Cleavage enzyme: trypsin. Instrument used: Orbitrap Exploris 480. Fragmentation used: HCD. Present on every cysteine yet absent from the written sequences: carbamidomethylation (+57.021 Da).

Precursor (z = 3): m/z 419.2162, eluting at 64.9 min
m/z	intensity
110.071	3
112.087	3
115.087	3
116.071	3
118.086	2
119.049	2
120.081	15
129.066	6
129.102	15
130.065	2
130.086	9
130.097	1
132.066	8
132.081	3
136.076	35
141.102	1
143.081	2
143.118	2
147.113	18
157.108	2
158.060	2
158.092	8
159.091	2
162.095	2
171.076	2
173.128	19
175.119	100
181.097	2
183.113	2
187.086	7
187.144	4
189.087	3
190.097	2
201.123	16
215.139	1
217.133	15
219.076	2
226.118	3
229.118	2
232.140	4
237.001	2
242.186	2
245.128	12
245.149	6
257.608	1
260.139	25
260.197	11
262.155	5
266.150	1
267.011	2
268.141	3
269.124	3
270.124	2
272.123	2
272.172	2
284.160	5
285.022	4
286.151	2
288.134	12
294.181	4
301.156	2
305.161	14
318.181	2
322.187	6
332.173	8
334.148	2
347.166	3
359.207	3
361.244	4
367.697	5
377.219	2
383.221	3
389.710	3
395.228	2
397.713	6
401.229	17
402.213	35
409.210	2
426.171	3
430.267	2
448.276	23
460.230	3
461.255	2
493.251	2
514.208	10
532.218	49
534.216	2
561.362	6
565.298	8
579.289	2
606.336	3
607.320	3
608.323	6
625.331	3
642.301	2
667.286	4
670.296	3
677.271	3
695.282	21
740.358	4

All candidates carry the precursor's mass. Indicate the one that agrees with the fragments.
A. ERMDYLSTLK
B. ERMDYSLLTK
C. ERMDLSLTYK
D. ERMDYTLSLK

Best fit: A
Number of matched b and y ions: 8 for A, 6 for B, 3 for C and 6 for D.

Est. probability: 99%
What each peak is:
147.113  y1
260.197  y2
361.244  y3
448.276  y4
561.362  y5
286.151  b2
532.218  b4
695.282  b5
129.102  y1-H2O
130.086  y1-NH3
242.186  y2-H2O
430.267  y4-H2O
268.141  b2-H2O
269.124  b2-NH3
514.208  b4-H2O
257.608  b4-H2O++
677.271  b5-H2O
667.286  a5
112.087  immonium R-NH3
136.076  immonium Y